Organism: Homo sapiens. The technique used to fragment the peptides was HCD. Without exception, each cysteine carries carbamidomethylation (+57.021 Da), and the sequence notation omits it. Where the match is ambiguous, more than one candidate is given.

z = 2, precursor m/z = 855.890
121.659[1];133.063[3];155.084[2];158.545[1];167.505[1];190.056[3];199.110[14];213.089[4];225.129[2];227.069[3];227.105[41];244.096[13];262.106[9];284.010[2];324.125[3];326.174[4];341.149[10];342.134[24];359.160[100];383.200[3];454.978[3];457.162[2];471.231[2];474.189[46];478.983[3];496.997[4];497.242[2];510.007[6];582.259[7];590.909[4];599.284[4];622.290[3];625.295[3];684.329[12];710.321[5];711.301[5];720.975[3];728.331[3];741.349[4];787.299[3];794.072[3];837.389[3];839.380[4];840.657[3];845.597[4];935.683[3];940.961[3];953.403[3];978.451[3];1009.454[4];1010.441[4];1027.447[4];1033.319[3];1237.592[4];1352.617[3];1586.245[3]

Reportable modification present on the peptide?
Modifications to report: none.

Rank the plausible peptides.
ELNNQEQNGPIDPEN
Est. probability: 0.99
Other contenders: nothing close

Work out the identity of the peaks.
y(1) 133.063, y(2) 262.106, y(3) 359.160, y(4) 474.189, y(6) 684.329, y(7) 741.349, b(4) 471.231, b(5) 599.284, b(6) 728.331, b(9) 1027.447, b(11) 1237.592, b(12) 1352.617, y(2)-H2O 244.096, y(3)-H2O 341.149, y(3)-NH3 342.134, y(4)-NH3 457.162, y(8)-H2O 837.389, b(2)-H2O 225.129, b(5)-NH3 582.259, b(6)-H2O 710.321, b(6)-NH3 711.301, b(8)-NH3 953.403, b(9)-H2O 1009.454, b(9)-NH3 1010.441, int. GP 155.084, int. PE-CO 199.110, int. DP 213.089, int. PE 227.105, int. PID 326.174

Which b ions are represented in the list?
b4, b5, b6, b9, b11 and b12.